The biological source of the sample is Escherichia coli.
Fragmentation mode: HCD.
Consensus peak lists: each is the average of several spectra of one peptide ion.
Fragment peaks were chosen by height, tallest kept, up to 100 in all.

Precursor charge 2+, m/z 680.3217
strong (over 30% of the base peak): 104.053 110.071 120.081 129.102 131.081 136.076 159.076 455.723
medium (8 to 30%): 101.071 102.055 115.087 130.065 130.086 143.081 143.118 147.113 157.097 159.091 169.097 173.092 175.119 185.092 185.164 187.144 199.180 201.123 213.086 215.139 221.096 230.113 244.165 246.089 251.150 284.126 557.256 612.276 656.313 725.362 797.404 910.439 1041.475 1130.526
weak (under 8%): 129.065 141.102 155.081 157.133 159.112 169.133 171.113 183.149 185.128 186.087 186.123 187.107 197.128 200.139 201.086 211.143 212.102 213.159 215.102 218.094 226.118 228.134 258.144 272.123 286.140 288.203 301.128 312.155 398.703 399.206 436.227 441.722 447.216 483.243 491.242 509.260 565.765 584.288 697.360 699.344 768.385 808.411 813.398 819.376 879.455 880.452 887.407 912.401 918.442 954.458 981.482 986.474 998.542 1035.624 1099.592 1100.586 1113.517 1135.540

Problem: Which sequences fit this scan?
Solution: SAAPDVYHLANMA 99%

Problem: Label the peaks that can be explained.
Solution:
104.05 immonium M
110.07 immonium H
131.08 a2
136.08 immonium Y
159.08 b2
212.10 b3-H2O
221.10 y2
230.11 b3
284.13 int. APD
312.16 int. PDV
436.23 int. HLAN
557.26 y10-NH3++
565.77 y10++
612.28 int. PDVYH
656.31 y6
725.36 int. PDVYHL
819.38 y7
918.44 y8
954.46 b9
1113.52 y10-NH3
1130.53 y10

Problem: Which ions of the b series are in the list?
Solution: b2, b3 and b9.

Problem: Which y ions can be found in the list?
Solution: y2, y6, y7, y8 and y10.

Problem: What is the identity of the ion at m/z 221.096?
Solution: Ion: y2. m/z: 221.096. Corresponds to the last 2 residues (MA), charge 1+.